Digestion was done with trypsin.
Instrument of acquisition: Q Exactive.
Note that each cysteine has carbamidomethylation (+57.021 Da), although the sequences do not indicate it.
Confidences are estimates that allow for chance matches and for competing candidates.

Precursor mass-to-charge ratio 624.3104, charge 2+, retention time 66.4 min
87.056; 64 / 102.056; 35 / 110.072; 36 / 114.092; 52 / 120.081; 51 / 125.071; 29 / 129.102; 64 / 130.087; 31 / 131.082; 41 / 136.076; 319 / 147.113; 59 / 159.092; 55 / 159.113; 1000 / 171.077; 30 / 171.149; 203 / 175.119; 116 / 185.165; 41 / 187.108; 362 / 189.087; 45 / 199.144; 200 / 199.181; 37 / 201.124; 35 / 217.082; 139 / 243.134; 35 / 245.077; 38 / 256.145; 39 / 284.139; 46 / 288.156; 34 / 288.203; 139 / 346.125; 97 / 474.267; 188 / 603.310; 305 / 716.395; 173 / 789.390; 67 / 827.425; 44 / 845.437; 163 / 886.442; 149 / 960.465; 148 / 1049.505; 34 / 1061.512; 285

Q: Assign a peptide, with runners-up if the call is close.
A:
1. SVTDELEGELR - very high

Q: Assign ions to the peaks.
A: {"immonium E": 102.06, "a2": 159.11, "y1": 175.12, "b2": 187.11, "TD-28 internal": 189.09, "VT internal": 201.12, "TD internal": 217.08, "EL internal": 243.13, "DE internal": 245.08, "b3": 288.16, "y2": 288.20, "TDE internal": 346.13, "y4": 474.27, "y5": 603.31, "y6": 716.40, "y7-18": 827.43, "y7": 845.44, "y8": 960.47, "y9": 1061.51}

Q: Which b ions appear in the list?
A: b2 and b3.